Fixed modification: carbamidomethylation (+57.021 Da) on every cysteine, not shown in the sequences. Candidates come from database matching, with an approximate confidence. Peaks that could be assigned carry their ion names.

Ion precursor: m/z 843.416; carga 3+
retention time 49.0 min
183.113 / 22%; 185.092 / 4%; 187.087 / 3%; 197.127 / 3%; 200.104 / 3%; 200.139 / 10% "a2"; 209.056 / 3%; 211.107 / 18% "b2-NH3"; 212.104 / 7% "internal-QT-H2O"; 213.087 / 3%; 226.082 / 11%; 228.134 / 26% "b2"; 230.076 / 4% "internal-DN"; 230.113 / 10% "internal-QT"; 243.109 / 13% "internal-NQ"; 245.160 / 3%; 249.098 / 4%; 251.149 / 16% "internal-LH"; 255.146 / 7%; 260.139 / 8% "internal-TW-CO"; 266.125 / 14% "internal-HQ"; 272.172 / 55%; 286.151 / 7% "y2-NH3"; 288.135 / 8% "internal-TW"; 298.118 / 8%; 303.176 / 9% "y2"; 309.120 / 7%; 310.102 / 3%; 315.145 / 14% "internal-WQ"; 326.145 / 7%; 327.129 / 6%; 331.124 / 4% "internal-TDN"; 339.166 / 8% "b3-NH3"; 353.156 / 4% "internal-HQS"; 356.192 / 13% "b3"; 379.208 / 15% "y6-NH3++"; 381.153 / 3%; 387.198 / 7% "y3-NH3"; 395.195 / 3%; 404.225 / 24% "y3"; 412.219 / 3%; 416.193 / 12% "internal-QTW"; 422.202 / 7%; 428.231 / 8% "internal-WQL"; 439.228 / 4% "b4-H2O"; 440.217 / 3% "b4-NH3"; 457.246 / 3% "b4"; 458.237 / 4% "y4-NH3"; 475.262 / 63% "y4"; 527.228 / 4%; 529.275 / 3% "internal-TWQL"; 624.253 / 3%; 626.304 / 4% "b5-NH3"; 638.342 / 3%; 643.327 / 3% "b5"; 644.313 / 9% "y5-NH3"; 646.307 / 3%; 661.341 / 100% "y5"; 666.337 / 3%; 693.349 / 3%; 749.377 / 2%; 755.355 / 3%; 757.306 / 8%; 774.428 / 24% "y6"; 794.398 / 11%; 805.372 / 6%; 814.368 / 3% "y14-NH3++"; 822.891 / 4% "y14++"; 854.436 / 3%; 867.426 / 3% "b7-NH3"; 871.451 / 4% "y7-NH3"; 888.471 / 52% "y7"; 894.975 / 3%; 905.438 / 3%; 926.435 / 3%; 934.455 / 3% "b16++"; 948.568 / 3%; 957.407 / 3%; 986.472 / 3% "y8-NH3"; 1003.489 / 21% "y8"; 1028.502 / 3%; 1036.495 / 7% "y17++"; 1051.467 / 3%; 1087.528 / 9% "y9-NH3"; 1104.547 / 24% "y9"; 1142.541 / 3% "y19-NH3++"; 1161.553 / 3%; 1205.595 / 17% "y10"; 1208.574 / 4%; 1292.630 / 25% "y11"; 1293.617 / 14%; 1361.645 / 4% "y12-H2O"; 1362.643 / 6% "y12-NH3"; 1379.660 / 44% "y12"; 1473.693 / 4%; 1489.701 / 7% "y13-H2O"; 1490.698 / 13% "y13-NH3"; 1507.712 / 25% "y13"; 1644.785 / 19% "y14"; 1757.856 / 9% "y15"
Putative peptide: LNQTWQLHQSSTTDNLWATQR, probability 99%
Formula: C109H166N34O36
Theoretical neutral mass: 2527.2204 Da
Explained intensity: 75%
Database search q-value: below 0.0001
Source protein: Dynein heavy chain (LMXM_23_1310, E9AWF1)
Location: 1181-1201

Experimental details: The biological material was derived from Leishmania mexicana MHOM/GT/2001/U1103. The proteins underwent trypsin digestion. Run on Q Exactive, fragmented with HCD.